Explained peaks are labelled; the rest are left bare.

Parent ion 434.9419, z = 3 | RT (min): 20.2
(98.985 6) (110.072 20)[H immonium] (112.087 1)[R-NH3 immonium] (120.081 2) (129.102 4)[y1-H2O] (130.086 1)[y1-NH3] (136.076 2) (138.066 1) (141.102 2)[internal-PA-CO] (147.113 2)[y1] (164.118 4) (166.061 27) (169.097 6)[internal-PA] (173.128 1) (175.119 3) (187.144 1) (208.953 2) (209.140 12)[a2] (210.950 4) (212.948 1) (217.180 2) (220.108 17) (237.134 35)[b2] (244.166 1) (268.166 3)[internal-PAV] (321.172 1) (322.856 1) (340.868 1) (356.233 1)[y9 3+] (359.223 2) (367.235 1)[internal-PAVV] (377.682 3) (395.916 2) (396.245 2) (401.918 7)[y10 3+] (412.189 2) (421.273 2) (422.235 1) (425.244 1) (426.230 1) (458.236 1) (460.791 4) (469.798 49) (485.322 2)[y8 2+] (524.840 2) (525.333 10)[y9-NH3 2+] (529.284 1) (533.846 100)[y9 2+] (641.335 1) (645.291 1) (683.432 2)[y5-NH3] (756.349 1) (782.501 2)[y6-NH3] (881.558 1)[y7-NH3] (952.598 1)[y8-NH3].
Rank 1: VHPAVVIRQRK - highly likely, 90%
Chemical formula: C58H103N21O13; Calculated monoisotopic mass: 1301.8044 Da; Error: -0.4 ppm; Bond coverage: 4 of 10; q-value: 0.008; Precursor neutral mass: 1301.804 Da; Order taken from the database: A4-R10

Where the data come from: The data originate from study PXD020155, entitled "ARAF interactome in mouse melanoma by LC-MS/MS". Origin (species): Mus musculus. Sample conditions: strain: NRAS-mutated mouse melanoma cells; material: cultured melanoma cells; medium: HAM F-12 with 10% fetal bovine serum; extract: anti-ARAF immunoprecipitation, on-bead tryptic digest. The peptides come from proteins digested with trypsin. How were the spectra acquired? On Q Exactive HF-X, using HCD.